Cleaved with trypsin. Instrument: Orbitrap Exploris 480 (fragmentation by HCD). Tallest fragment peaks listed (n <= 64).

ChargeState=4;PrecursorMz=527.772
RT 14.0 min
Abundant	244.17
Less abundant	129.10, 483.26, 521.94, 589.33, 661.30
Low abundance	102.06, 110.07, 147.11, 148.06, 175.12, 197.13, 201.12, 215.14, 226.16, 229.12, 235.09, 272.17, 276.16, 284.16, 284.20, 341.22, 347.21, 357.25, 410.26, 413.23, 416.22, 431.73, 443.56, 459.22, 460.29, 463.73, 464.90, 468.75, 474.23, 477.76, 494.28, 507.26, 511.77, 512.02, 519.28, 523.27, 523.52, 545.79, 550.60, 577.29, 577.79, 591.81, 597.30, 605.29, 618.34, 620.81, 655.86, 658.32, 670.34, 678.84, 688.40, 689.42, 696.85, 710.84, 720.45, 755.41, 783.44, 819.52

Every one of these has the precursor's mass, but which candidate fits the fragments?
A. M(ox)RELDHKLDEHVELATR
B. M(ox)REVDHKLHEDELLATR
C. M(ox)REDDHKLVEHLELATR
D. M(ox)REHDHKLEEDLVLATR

It is A, M(ox)RELDHKLDEHVELATR.

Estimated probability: 99%
Peak identities: imm E at 102.06; imm H at 110.07; y1 at 175.12; y3 at 347.21; y7 2+ at 413.23; y4 at 460.29; b7 2+ at 463.73; y8-H2O 2+ at 468.75; b11 3+ at 474.23; y8 2+ at 477.76; y12 3+ at 483.26; int LDHK at 494.28; parent-CH4SO 4+ at 511.77; parent-CH4SO 4+ M+1 at 512.02; parent-H2O 4+ at 523.27; parent-NH3 4+ at 523.52; b9 2+ at 577.79; y5 at 589.33; y10 2+ at 591.81; b5-CH4SO at 597.30; y11 2+ at 655.86; b5 at 661.30; y6 at 688.40; b11 2+ at 710.84